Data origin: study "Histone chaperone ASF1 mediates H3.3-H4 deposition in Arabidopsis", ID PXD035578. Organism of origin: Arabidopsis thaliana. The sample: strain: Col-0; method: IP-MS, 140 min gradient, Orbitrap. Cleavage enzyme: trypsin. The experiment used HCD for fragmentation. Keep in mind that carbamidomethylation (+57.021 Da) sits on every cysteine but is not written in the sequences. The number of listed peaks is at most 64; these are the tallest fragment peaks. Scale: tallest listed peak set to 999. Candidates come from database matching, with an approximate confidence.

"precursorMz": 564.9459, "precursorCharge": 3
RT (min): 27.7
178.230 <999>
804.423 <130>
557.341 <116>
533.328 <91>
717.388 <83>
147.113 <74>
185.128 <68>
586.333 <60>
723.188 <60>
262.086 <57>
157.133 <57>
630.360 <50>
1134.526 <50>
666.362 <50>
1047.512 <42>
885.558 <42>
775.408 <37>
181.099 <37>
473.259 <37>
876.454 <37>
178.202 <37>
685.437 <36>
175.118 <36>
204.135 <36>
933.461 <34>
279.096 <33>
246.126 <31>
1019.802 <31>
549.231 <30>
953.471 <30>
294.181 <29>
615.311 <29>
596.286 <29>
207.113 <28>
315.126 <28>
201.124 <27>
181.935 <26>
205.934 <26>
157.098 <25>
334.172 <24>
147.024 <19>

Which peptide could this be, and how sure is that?
TCIALSNESSTERPK
Reliability: firm, 99%

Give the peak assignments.
y1 (147.11) | b2 (262.09) | y11-H2O++ (615.31) | y5 (630.36) | y6 (717.39) | y7 (804.42) | y8 (933.46) | y9 (1047.51) | y10 (1134.53)

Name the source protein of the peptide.
Dentin sialophosphoprotein-like protein (At5g52530, Q9FGR1), residues 254 to 268 (shared; other genes: 3).

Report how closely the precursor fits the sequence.
The error is +0.6 ppm relative to the theoretical m/z of 564.9456.